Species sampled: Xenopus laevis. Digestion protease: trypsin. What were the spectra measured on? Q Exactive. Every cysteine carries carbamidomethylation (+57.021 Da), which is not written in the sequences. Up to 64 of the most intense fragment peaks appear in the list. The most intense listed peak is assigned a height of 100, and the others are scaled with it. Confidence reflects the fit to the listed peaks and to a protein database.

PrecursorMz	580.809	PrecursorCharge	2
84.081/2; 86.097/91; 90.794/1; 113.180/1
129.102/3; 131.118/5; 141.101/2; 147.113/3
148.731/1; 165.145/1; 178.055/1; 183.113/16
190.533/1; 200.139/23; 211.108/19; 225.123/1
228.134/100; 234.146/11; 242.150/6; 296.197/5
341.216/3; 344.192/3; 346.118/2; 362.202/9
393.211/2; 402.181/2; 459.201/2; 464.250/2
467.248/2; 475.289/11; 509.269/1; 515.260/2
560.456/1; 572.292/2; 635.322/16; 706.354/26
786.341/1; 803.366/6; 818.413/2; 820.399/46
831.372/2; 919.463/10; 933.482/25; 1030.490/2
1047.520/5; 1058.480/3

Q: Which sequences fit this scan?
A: LNINACLQSK (99%)

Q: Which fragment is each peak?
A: [(147.113, "y1+"), (234.146, "y2+"), (362.202, "y3+"), (475.289, "y4+"), (635.322, "y5+"), (706.354, "y6+"), (820.399, "y7+"), (933.482, "y8+"), (467.248, "y8++"), (1047.520, "y9+"), (228.134, "b2+"), (341.216, "b3+"), (129.102, "y1-H2O+"), (344.192, "y3-H2O+"), (803.366, "y7-NH3+"), (1030.490, "y9-NH3+"), (515.260, "y9-H2O++"), (211.108, "b2-NH3+"), (509.269, "b5-NH3+"), (200.139, "a2+"), (572.292, "precursor-NH3++"), (242.150, "LQ internal"), (346.118, "NAC internal"), (402.181, "CLQ internal"), (459.201, "INAC internal"), (84.081, "immonium K-NH3"), (86.097, "immonium L/I")]

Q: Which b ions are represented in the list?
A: b2 and b3.

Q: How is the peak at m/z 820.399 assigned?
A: The peak at m/z 820.399 is y7+: the last 7 residues (NACLQSK), charge 1+.